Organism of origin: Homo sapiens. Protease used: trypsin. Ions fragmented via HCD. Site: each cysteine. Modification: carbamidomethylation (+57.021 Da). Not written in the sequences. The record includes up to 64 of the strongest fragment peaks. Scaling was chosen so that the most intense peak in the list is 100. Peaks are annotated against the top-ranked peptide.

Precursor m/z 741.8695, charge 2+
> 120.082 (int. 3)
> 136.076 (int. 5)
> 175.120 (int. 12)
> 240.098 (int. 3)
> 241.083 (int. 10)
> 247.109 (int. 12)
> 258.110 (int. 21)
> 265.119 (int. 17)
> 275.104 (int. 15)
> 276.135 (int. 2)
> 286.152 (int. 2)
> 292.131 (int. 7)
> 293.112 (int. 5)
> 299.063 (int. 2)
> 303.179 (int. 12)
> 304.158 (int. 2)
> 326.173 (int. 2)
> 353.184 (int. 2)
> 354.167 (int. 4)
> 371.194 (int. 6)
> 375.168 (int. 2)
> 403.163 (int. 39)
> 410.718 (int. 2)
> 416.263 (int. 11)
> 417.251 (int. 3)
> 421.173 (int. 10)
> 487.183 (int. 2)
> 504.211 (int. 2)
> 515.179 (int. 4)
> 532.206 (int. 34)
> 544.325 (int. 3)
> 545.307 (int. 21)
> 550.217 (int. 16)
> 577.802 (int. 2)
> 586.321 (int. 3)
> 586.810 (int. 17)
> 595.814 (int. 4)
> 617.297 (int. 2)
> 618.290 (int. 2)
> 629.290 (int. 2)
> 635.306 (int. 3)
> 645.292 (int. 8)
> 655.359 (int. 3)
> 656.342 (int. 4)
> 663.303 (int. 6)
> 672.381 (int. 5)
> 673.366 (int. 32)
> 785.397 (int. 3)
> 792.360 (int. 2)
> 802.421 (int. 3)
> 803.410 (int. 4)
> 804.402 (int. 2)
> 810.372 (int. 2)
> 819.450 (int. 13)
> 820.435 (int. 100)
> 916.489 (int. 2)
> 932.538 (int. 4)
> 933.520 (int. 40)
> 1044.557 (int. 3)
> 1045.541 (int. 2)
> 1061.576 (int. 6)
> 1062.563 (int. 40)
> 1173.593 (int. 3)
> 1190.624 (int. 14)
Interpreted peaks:
* 175.12 = y1 +R
* 303.18 = y2 +Q
* 416.26 = y3 +L
* 545.31 = y4 +Q[Deamidated]
* 673.37 = y5 +Q
* 820.44 = y6 +F
* 410.72 = y6^2
* 933.52 = y7 +I
* 1062.56 = y8 +E
* 1190.62 = y9 +Q
* 595.81 = y9^2
* 293.11 = b2 +EY
* 421.17 = b3 +Q
* 550.22 = b4 +E
* 663.30 = b5 +I
* 810.37 = b6 +F
* 286.15 = y2-17
* 656.34 = y5-17
* 803.41 = y6-17
* 916.49 = y7-17
* 1044.56 = y8-18
* 1045.54 = y8-17
* 1173.59 = y9-17
* 586.81 = y9-18^2
* 275.10 = b2-18
* 403.16 = b3-18
* 532.21 = b4-18
* 645.29 = b5-18
* 792.36 = b6-18
* 265.12 = a2
* 635.31 = a5
* 240.10 = int. QE-18
* 258.11 = int. QE
* 276.14 = int. FQ
* 292.13 = int. YQ
* 353.18 = int. QEI-18
* 371.19 = int. QEI
* 120.08 = imm. F
* 136.08 = imm. Y
Candidates:
1. EYQEIFQQ[Deamidated]LQR (confidence 95%)
Modifications: deamidation on Q8
Molecular formula: C66H99N17O22
Monoisotopic mass: 1481.7151 Da
Precursor mass error: +6.3 ppm
Explained intensity: 85%
Cleavages seen: 9 of 10
Neutral mass: 1481.724 Da